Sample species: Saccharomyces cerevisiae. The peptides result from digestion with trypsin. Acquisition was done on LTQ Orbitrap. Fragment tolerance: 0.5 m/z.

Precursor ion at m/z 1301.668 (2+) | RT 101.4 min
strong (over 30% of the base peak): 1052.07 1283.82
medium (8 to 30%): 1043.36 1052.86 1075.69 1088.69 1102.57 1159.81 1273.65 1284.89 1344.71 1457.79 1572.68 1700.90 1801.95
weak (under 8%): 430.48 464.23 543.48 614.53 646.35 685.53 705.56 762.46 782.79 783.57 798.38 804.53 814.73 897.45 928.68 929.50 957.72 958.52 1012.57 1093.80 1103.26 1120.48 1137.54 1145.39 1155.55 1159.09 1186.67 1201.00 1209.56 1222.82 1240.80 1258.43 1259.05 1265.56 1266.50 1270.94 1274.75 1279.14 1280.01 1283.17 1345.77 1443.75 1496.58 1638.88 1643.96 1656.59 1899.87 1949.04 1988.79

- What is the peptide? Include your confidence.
  - LATLTPGFTGADIANAC[Carbamidomethyl]NEAALIAAR	99%

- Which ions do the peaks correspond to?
    430.48 y4
  543.48 y5
  614.53 y6
  685.53 y7
  783.57 b8-H2O
  928.68 y9
  929.50 y9 isotope
  1012.57 b11-H2O
  1043.36 y21-H2O++
  1052.07 y21++
  1088.69 y10
  1102.57 y22++
  1159.09 y23++
  1159.81 y11
  1209.56 y24++
  1240.80 b13-H2O
  1273.65 y12
  1274.75 y12 isotope
  1344.71 y13
  1345.77 y13 isotope
  1443.75 b15
  1457.79 y14
  1572.68 y15
  1643.96 y16
  1700.90 y17
  1801.95 y18
  1899.87 b19-H2O
  1949.04 y19

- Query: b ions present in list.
  b15.